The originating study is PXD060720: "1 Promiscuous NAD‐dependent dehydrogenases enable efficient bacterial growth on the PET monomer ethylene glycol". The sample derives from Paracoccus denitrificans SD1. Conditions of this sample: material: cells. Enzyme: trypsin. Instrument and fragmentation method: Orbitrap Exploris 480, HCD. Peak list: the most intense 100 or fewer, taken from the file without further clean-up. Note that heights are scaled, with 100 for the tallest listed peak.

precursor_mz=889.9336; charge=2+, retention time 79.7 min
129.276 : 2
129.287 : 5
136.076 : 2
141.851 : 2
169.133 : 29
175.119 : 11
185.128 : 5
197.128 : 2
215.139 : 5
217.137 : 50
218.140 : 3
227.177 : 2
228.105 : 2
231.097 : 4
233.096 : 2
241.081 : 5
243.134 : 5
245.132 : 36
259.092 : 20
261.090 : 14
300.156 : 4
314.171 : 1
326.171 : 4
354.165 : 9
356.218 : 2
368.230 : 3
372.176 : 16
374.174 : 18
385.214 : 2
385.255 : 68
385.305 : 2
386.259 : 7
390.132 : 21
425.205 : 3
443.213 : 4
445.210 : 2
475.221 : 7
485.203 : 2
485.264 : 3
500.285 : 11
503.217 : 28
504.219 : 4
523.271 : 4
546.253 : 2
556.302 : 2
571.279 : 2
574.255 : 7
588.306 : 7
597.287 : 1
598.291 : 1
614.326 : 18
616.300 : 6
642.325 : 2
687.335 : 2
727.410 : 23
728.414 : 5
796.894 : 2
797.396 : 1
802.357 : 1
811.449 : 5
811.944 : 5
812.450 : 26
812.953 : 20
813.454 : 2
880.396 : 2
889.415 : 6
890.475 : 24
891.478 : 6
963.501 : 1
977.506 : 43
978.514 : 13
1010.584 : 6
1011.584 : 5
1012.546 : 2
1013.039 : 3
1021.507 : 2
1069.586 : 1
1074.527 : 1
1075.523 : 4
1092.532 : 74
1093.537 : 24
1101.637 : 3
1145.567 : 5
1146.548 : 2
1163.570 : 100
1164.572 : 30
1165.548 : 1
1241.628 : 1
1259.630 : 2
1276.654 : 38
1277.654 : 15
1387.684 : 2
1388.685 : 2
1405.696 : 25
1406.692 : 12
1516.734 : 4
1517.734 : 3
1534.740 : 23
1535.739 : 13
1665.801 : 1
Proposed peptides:
  LMEELADSYLNDPLR 99%
Modified residues: none; Share of listed intensity explained: 81%; Cleavages seen: 11 of 14; Species: Paracoccus denitrificans; Order taken from the database: L1-M2, S8-Y9, P13-L14
Peak assignments: 1163.570 y10+ | 1092.532 y9+ | 385.255 y3+ | 217.137 a2+ | 977.506 y8+ | 1276.654 y11+ | 245.132 b2+ | 1164.572 y10+ isotope | 503.217 b4+ | 1405.696 y12+ | 1093.537 y9+ isotope | 727.410 y6+ | 1534.740 y13+ | 390.132 MEE internal | 259.092 EE internal | 614.326 y5+ | 374.174 b3+ | 372.176 EEL internal | 1277.654 y11+ isotope | 261.090 ME internal | 978.514 y8+ isotope | 1535.739 y13+ isotope | 1406.692 y12+ isotope | 500.285 y4+ | 175.119 y1+ | 354.165 EEL-H2O internal | 475.221 a4+ | 588.306 a5+ | 386.259 y3+ isotope | 616.300 b5+ | 1145.567 y10-H2O+ | 728.414 y6+ isotope | 215.139 EL-CO internal | 243.134 EL internal | 185.128 LA internal | 241.081 EE-H2O internal | 1516.734 y13-H2O+ | 443.213 EELA internal | 231.097 EE-CO internal | 326.171 DPL internal | 300.156 LAD internal | 504.219 b4+ isotope | 1517.734 y13-H2O+ isotope | 218.140 a2+ isotope | 368.230 y3-NH3+ | 136.076 immonium Y | 485.203 b4-H2O+ | 1146.548 y10-NH3+ | 233.096 ME-CO internal | 1387.684 y12-H2O+ | 687.335 b6+ | 1259.630 y11-NH3+ | 1388.685 y12-H2O+ isotope | 1165.548 b10+ | 802.357 b7+ | 314.171 ELA internal | 1074.527 y9-H2O+